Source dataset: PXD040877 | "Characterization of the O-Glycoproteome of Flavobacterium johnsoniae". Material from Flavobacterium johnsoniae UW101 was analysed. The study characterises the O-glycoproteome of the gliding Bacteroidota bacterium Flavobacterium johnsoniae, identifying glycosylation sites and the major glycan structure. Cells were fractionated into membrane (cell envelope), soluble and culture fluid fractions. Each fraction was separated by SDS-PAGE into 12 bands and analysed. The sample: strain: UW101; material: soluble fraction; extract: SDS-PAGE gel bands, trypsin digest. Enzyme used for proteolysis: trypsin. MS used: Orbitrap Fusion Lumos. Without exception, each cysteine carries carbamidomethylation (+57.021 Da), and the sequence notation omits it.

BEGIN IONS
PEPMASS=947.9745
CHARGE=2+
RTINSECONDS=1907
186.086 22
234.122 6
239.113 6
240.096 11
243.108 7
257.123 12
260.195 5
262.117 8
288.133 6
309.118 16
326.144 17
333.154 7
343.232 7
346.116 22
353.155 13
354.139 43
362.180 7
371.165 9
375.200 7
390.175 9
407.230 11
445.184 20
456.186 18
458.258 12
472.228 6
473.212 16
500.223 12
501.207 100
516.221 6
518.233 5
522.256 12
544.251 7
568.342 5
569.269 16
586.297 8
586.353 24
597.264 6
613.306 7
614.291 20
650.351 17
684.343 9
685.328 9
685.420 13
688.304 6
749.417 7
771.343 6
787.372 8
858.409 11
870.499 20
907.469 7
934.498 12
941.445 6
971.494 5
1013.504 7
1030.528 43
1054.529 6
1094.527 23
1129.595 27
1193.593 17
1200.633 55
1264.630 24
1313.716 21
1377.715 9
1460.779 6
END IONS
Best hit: QGANFLAVCGQVKDM[+15.9949]LK
Conf.: firm
PTMs: oxidation on M15; Theoretical neutral mass: 1893.9441 Da; Cleavages seen: 13 of 16; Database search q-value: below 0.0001; Organism: Flavobacterium johnsoniae; Measured neutral mass: 1893.934 Da; Residues the ladder does not order: Q1-G2, G10-Q11, L16-K17
Peak labels: 186.086 (b2+); 234.122 (NF-CO internal); 239.113 (b3-H2O+); 240.096 (b3-NH3+); 243.108 (GAN internal); 257.123 (b3+); 260.195 (y2+); 262.117 (NF internal); 333.154 (ANF internal); 343.232 (y3-CH4SO+); 346.116 (CGQ internal); 353.155 (b4-H2O+); 354.139 (b4-NH3+); 371.165 (b4+); 375.200 (NFL internal); 390.175 (GANF internal); 407.230 (y3+); 445.184 (VCGQ internal); 458.258 (y4-CH4SO+); 500.223 (b5-H2O+); 501.207 (b5-NH3+); 518.233 (b5+); 522.256 (y4+); 586.353 (y5-CH4SO+); 613.306 (b6-H2O+); 614.291 (b6-NH3+); 650.351 (y5+); 684.343 (b7-H2O+); 685.328 (b7-NH3+); 685.420 (y6-CH4SO+); 749.417 (y6+); 870.499 (y8-CH4SO+); 934.498 (y8+); 1030.528 (y9-CH4SO+); 1094.527 (y9+); 1129.595 (y10-CH4SO+); 1193.593 (y10+); 1200.633 (y11-CH4SO+); 1264.630 (y11+); 1313.716 (y12-CH4SO+); 1377.715 (y12+); 1460.779 (y13-CH4SO+)